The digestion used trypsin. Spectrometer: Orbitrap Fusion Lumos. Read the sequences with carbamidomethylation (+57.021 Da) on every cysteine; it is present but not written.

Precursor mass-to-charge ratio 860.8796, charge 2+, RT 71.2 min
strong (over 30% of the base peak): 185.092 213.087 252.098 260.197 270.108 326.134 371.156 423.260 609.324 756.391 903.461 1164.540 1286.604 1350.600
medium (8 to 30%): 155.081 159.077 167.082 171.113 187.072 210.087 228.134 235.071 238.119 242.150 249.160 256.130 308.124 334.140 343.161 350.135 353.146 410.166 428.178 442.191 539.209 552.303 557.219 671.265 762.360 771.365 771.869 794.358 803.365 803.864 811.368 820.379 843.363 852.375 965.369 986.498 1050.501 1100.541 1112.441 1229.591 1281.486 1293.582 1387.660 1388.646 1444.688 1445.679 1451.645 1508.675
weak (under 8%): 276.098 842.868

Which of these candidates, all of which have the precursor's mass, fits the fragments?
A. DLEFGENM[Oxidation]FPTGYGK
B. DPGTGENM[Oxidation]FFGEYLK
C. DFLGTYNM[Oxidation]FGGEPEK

B, sequence DPGTGENM[Oxidation]FFGEYLK. Matched b and y ions by option: 1 for A, 21 for B and 2 for C.

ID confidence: high
Peak identities: int. PG (155.081); int. GT (159.077); a2 (185.092); int. GE (187.072); b2 (213.087); int. PGT-H2O (238.119); b3-H2O (252.098); int. PGT (256.130); y2 (260.197); b3 (270.108); int. FGE (334.140); a4 (343.161); int. GEY (350.135); b4-H2O (353.146); b4 (371.156); b5-H2O (410.166); y3 (423.260); b5 (428.178); int. PGTGE (442.191); b6-H2O (539.209); y4 (552.303); b6 (557.219); y5 (609.324); b7 (671.265); y6 (756.391); y14-CH4SO²⁺ (771.365); y14-CH4SO²⁺+i (771.869); y14-H2O²⁺ (794.358); y14²⁺ (803.365); y14²⁺+i (803.864); p-NH3²⁺ (852.375); y7 (903.461); b9 (965.369); y8-CH4SO (986.498); y8 (1050.501); y9-CH4SO (1100.541); b10 (1112.441); y9 (1164.540); y10-CH4SO (1229.591); y11-CH4SO (1286.604); y10 (1293.582); y11 (1350.600); y12-CH4SO (1387.660); y12 (1451.645); y13 (1508.675)